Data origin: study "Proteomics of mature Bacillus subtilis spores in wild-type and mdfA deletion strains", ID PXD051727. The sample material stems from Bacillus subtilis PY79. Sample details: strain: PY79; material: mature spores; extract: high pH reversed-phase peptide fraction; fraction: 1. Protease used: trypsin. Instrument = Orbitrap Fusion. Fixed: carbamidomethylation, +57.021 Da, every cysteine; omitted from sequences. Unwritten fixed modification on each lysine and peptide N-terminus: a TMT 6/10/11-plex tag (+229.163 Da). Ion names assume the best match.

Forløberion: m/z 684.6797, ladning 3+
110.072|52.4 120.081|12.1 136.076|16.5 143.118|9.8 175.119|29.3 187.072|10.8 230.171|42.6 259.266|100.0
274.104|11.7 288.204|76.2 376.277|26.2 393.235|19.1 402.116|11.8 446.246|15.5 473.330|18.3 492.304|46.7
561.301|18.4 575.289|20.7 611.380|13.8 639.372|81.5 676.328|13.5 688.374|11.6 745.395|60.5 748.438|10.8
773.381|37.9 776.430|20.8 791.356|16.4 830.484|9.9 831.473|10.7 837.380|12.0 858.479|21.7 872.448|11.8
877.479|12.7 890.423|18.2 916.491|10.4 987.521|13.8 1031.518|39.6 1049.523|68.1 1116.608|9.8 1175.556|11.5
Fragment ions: b3 (639.372); y2 (288.204); b7 (1049.523); H immonium (110.072); b2 (492.304); cleaved tag (230.171); b7-18 (1031.518); y1 (175.119); b4 (776.430); b1 (393.235); y5 (561.301); y8 (890.423); Y immonium (136.076); y7 (791.356); a3 (611.380); y6 (676.328); b5 (877.479); F immonium (120.081); internal TGD (274.104); y11 (1175.556); a4 (748.438); internal AD (187.072); b6-18 (916.491)
Sequence: YVFHTGDIVDDSADIR (0.99)
Mods: only the fixed ones
Theoretical neutral mass: 2051.0163 Da
Explained intensity: 62%
Cleavages seen: 12 of 15
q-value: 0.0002
Protein: Uncharacterized protein YvnB (yvnB, O34986)
Order not shown by the fragments: G6-D7, S12-D14